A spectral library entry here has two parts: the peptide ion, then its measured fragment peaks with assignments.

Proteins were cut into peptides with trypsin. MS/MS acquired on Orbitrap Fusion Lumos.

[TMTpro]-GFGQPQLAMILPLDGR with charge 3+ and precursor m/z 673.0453
mass=115.086, height=11 / mass=175.119, height=2 "y1" /
mass=183.149, height=2 / mass=186.087, height=2 "int(GQ)" /
mass=198.124, height=4 "int(QP-CO)" / mass=217.137, height=2 /
mass=226.118, height=34 "int(QP)" / mass=226.828, height=4 /
mass=232.140, height=25 "y2" / mass=279.155, height=2 "y5++" /
mass=283.666, height=3 / mass=292.180, height=3 /
mass=294.181, height=2 / mass=316.168, height=3 "int(LAM)" /
mass=326.171, height=3 "int(PLD)" / mass=339.202, height=8 "int(PQL)" /
mass=347.166, height=2 "y3" / mass=347.696, height=4 /
mass=362.235, height=6 "b1" / mass=393.213, height=1 /
mass=396.221, height=2 / mass=400.218, height=1 /
mass=404.735, height=4 / mass=410.239, height=4 "int(PQLA)" /
mass=460.251, height=14 "y4" / mass=481.309, height=3 "a2" /
mass=497.273, height=3 / mass=509.304, height=15 "b2" /
mass=516.793, height=13 / mass=540.277, height=6 "y5-NH3" /
mass=557.303, height=30 "y5" / mass=566.325, height=15 "b3" /
mass=583.352, height=10 / mass=653.361, height=2 "y6-NH3" /
mass=666.389, height=14 "a4" / mass=670.387, height=18 "y6" /
mass=693.380, height=3 / mass=694.383, height=100 "b4" /
mass=783.471, height=17 "y7" / mass=891.500, height=2 "a6" /
mass=902.464, height=2 "b6-NH3" / mass=914.511, height=18 "y8" /
mass=919.495, height=9 "b6" / mass=985.548, height=22 "y9" /
mass=1032.582, height=1 "b7" / mass=1098.633, height=10 "y10" /
mass=1103.619, height=2 "b8" / mass=1209.663, height=1 "y11-NH3" /
mass=1227.697, height=1 / mass=1323.741, height=1 "y12" /
mass=1324.753, height=2 "y12 iso1"
Match confidence: almost certain, 99%

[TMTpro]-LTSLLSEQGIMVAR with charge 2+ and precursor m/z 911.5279
mass=203.813, height=4 / mass=226.808, height=7 /
mass=226.822, height=87 / mass=232.176, height=6 /
mass=233.181, height=7 / mass=244.778, height=4 /
mass=290.928, height=4 / mass=305.214, height=11 "tag ion" /
mass=336.483, height=4 / mass=390.304, height=7 "a1" /
mass=404.284, height=6 / mass=418.299, height=28 "b1" /
mass=451.320, height=5 / mass=519.347, height=7 "b2" /
mass=526.394, height=4 / mass=606.379, height=5 "b3" /
mass=617.854, height=9 / mass=715.416, height=4 /
mass=719.462, height=9 "b4" / mass=765.424, height=4 /
mass=774.428, height=13 "y7" / mass=832.539, height=6 "b5" /
mass=903.018, height=7 "precursor-NH3++" / mass=919.577, height=5 "b6" /
mass=991.506, height=8 / mass=1103.582, height=6 "y10" /
mass=1104.592, height=7 "y10 iso1" / mass=1216.679, height=5 "y11" /
mass=1304.708, height=13 / mass=1361.735, height=7 /
mass=1404.749, height=7 "y13" / mass=1405.748, height=28 /
mass=1518.814, height=6 / mass=1590.861, height=7 /
mass=1644.879, height=13 / mass=1660.901, height=8 /
mass=1661.904, height=63 / mass=1662.907, height=100 /
mass=1665.903, height=9 / mass=1666.914, height=31 /
mass=1691.897, height=7
Match confidence: almost certain, 99%

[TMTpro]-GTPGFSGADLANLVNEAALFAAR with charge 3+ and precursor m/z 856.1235
mass=120.081, height=21 "imm. F" / mass=175.119, height=15 "y1" /
mass=200.139, height=6 "int(NL-CO)" / mass=216.098, height=6 "int(SGA)" /
mass=226.811, height=5 / mass=226.827, height=20 /
mass=228.134, height=7 "int(NL)" / mass=244.092, height=14 "int(NE)" /
mass=246.156, height=6 "y2" / mass=299.171, height=8 "int(LAN)" /
mass=309.181, height=5 / mass=315.129, height=5 "int(NEA)" /
mass=317.193, height=25 "y3" / mass=327.203, height=4 "int(NLV)" /
mass=331.124, height=43 "int(SGAD)" / mass=362.236, height=8 "b1" /
mass=382.716, height=19 / mass=386.167, height=7 "int(NEAA)" /
mass=417.228, height=14 / mass=426.232, height=23 /
mass=445.738, height=36 / mass=454.743, height=21 /
mass=463.283, height=100 "b2" / mass=464.255, height=24 /
mass=490.262, height=19 / mass=527.282, height=4 /
mass=538.770, height=30 / mass=547.775, height=20 /
mass=577.345, height=19 "y5" / mass=595.311, height=7 /
mass=604.318, height=16 / mass=617.358, height=58 "b4" /
mass=632.267, height=30 / mass=639.836, height=12 /
mass=648.382, height=23 "y6" / mass=719.420, height=36 "y7" /
mass=736.432, height=18 "a5" / mass=753.399, height=37 /
mass=753.900, height=37 / mass=764.426, height=83 "b5" /
mass=794.414, height=7 / mass=833.445, height=6 "b6-H2O" /
mass=848.462, height=20 "y8" / mass=851.457, height=25 "b6" /
mass=908.479, height=13 "b7" / mass=924.976, height=8 /
mass=945.477, height=7 "y9-NH3" / mass=962.504, height=95 "y9" /
mass=973.472, height=8 / mass=979.516, height=19 "b8" /
mass=1044.547, height=7 "y10-NH3" / mass=1061.572, height=80 "y10" /
mass=1072.542, height=5 / mass=1094.542, height=74 "b9" /
mass=1174.656, height=22 "y11" / mass=1207.628, height=9 "b10" /
mass=1208.630, height=10 "b10 iso1" / mass=1271.677, height=7 "y12-NH3" /
mass=1272.677, height=7 "y12-NH3 iso1" / mass=1278.663, height=9 "b11" /
mass=1288.700, height=40 "y12" / mass=1342.704, height=8 "y13-NH3" /
mass=1359.737, height=21 "y13" / mass=1392.706, height=7 "b12"
Match confidence: almost certain, 99%